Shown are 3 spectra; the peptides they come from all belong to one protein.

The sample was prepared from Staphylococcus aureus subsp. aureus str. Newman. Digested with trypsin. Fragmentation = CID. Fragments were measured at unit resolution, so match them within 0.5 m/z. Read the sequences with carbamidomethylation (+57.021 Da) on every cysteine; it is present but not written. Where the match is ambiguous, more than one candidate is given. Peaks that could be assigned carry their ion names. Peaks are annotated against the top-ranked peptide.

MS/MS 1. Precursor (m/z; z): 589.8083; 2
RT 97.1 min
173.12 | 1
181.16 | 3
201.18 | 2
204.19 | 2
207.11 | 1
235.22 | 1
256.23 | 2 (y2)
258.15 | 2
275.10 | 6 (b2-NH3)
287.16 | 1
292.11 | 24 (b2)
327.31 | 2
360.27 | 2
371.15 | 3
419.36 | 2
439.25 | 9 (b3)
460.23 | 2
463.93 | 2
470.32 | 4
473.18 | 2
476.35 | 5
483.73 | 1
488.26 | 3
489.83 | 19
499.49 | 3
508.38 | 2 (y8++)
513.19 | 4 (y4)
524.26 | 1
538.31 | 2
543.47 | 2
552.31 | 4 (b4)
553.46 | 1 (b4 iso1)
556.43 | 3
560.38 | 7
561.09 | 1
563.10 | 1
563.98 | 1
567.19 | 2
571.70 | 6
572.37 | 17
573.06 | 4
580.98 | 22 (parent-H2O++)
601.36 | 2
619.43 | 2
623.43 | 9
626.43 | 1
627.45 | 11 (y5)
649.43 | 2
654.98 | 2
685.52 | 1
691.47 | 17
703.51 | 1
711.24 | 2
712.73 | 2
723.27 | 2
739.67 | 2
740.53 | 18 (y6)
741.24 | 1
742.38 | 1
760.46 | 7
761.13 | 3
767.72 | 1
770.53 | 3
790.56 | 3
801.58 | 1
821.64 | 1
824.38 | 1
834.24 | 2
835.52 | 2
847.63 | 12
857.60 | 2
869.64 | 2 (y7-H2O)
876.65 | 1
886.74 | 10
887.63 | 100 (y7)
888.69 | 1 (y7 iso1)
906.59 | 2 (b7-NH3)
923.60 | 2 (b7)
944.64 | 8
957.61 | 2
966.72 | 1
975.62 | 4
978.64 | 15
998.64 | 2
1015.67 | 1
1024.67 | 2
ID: YQFLNWATK(+8)
Assignment confidence: confident, 99%
Competing matches: none

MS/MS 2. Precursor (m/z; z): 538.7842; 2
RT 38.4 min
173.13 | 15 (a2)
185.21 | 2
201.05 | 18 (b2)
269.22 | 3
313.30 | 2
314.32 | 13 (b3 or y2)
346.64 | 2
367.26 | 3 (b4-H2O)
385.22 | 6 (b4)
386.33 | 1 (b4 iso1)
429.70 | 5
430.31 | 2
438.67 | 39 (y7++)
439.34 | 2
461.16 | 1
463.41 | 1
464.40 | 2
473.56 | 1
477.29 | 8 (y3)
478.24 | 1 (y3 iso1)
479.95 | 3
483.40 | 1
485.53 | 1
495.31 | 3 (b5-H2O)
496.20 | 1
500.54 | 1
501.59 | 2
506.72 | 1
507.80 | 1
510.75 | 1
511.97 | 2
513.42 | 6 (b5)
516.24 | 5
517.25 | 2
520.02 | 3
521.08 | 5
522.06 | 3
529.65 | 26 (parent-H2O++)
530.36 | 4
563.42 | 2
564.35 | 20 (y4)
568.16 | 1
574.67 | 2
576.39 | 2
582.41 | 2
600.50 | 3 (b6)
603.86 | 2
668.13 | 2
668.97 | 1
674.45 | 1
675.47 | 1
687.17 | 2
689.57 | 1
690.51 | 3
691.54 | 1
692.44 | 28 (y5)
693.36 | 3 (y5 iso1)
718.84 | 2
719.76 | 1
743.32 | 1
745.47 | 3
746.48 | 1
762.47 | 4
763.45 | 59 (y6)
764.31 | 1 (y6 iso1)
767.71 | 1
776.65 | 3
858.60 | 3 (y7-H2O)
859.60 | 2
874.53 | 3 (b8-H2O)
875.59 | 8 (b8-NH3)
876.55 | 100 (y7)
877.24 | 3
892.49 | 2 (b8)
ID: TVIAQSYER(+10)
Assignment confidence: confident, 99%
Competing matches: none

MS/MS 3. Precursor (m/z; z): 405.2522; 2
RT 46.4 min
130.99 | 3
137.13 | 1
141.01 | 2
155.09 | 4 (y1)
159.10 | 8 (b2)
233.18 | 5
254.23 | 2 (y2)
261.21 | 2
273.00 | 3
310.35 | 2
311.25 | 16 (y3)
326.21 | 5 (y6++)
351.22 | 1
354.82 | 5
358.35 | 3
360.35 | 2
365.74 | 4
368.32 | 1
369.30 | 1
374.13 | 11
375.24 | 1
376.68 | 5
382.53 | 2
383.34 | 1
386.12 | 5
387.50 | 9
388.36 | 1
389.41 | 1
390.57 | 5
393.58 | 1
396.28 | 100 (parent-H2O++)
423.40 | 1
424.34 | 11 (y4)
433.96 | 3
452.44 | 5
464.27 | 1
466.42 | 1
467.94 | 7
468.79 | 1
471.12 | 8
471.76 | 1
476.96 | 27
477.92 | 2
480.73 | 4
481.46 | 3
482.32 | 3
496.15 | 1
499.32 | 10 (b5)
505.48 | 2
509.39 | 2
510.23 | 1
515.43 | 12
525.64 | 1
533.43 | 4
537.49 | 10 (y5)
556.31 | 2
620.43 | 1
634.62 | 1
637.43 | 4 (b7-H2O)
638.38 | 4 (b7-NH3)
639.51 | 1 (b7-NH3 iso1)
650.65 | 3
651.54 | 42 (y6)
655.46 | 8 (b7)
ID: GTNLLGVK(+8)
Assignment confidence: confident, 99%
Competing matches: none

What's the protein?
Aconitate hydratase A (acnA, P63433).

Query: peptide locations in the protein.
YQFLNWATK (157-165), GTNLLGVK (793-800), TVIAQSYER (801-809).

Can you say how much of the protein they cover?
26/901 residues (3%).